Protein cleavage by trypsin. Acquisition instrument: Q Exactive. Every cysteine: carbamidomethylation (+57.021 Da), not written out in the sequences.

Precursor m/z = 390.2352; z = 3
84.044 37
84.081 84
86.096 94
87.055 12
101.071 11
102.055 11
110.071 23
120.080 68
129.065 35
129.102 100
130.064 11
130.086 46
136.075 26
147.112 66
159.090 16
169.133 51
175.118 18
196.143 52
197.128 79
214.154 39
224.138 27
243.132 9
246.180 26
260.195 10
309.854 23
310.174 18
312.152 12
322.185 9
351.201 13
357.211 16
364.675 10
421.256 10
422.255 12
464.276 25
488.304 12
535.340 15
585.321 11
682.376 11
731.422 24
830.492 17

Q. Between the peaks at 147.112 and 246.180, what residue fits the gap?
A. For a gap of 99.068, the match is valine (V), with residue mass 99.068.

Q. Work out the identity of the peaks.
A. y1 at 147.11, y2 at 246.18, y4 at 488.30, y6 at 731.42, y7 at 830.49, y8 2+ at 464.28, y8 3+ at 309.85, y1-H2O at 129.10, y1-NH3 at 130.09, y3-H2O at 357.21, b2-H2O at 224.14, a1 at 101.07, a2 at 214.15, internal PVD at 312.15, internal PVDKLE at 682.38, imm(E-H2O) at 84.04, imm(K-NH3) at 84.08, imm(L/I) at 86.10, imm(E) at 102.06

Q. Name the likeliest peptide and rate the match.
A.
- QIPVDKLEVK (99%)